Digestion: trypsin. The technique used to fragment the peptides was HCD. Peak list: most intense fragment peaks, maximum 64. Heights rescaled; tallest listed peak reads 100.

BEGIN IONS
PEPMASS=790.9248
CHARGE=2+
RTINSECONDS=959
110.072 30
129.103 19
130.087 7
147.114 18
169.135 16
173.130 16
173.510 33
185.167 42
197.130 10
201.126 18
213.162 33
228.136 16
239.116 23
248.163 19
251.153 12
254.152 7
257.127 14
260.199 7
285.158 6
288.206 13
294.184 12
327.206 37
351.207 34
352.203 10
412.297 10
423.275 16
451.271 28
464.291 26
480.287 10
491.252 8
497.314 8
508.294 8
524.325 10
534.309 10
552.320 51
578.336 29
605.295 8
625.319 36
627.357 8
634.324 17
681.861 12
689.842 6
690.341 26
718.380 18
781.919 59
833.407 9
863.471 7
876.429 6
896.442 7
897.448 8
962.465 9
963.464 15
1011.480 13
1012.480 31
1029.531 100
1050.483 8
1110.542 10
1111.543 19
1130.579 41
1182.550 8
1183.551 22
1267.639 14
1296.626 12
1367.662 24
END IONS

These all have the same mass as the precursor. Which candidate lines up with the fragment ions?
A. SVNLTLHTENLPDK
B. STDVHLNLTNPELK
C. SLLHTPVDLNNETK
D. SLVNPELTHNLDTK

Answer: C (SLLHTPVDLNNETK). Count the b and y ions that match: 1 for A, 3 for B, 14 for C and 3 for D.

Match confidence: confident
Ions assigned: 110.072 [Imm-H]; 129.103 [y1-H2O]; 130.087 [y1-NH3]; 147.114 [y1]; 169.135 [internal-PV-CO]; 173.130 [a2]; 197.130 [internal-PV]; 201.126 [b2]; 228.136 [internal-LN]; 239.116 [internal-HT]; 248.163 [y2]; 251.153 [internal-LH]; 352.203 [internal-LHT]; 423.275 [a4]; 451.271 [b4]; 491.252 [y4]; 524.325 [a5]; 534.309 [b5-H2O]; 552.320 [b5]; 605.295 [y5]; 625.319 [y11-H2O 2+]; 634.324 [y11 2+]; 681.861 [y12-H2O 2+]; 718.380 [y6]; 781.919 [precursor-H2O 2+]; 833.407 [y7]; 863.471 [b8]; 1029.531 [y9]; 1130.579 [y10]; 1267.639 [y11]